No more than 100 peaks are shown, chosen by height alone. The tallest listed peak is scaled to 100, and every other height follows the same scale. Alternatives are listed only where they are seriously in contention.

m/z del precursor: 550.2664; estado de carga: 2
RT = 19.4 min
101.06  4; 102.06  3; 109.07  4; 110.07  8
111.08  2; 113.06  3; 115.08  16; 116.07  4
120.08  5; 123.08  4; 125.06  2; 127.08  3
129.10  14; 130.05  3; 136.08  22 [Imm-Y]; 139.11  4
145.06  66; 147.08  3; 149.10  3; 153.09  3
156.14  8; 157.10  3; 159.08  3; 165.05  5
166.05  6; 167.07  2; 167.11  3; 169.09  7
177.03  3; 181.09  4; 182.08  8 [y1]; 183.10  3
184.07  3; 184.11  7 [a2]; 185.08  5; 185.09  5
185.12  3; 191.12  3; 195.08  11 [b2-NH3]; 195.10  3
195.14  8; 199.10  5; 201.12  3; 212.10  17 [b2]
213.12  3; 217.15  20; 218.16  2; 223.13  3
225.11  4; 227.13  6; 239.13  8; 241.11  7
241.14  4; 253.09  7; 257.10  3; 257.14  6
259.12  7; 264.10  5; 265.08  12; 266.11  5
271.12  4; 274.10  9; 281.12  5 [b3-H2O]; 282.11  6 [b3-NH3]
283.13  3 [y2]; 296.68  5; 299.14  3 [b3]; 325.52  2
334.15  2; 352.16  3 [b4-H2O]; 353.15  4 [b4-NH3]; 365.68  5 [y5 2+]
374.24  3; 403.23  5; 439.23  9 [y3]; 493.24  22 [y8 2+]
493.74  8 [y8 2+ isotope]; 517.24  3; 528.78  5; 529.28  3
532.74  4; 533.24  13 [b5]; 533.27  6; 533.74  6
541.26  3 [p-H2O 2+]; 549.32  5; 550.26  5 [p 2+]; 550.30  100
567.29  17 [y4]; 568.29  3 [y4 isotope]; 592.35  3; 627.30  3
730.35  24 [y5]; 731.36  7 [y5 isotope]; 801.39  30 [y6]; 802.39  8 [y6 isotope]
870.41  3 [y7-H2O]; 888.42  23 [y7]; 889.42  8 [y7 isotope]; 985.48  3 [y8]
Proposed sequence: NPSAYQRTY
Match confidence: high
Modified residues: none
Monoisotopic mass: 1098.5094 Da
Bond coverage: 8 of 8
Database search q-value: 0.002
Protein match: Versican core protein (Vcan, Q62059)
Residues: 3316-3324
Observed mass: 1098.518 Da

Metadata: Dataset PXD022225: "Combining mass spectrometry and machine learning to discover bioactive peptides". Origin (species): Mus musculus. Sample details: material: brain; strain: C57BL/KS; genotype: Lepr db/+; health: lean control; time: age 15 weeks. Protease treatment was omitted before the peptides were measured. Fragmentation was done with HCD.